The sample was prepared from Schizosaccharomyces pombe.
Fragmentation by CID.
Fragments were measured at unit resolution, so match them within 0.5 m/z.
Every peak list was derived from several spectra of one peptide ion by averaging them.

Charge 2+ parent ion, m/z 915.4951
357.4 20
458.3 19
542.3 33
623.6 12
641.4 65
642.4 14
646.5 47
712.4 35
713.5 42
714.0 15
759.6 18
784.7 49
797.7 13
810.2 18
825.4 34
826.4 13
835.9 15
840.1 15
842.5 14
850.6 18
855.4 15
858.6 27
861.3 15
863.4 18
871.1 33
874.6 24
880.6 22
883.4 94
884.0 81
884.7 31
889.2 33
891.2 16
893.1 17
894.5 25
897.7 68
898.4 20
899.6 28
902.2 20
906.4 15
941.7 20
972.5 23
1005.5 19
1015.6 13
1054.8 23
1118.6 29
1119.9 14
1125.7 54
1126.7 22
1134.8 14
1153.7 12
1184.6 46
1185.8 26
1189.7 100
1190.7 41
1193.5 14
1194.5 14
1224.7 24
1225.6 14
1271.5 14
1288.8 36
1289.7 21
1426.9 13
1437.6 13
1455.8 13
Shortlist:
1) FDAAHVALM[+15.9949]VLSTTPLK, 99%
Formula: C83H136N20O24S
Share of listed intensity explained: 44%
Organism: Schizosaccharomyces pombe
Residues whose order the peaks leave open: F1-D2, S12-T13, P15-K17
Fragment assignments:
* 357.4 = y3
* 458.3 = y4
* 542.3 = b5
* 641.4 = b6
* 642.4 = b6 M+1
* 646.5 = y6
* 712.4 = b7
* 713.5 = y13^2
* 759.6 = y7
* 784.7 = y15^2
* 825.4 = b8
* 826.4 = b8 M+1
* 858.6 = y8
* 906.4 = precursor-H2O^2
* 972.5 = b9
* 1005.5 = y9
* 1118.6 = y10
* 1184.6 = b11
* 1189.7 = y11
* 1190.7 = y11 M+1
* 1288.8 = y12
* 1289.7 = y12 M+1
* 1455.8 = b14-H2O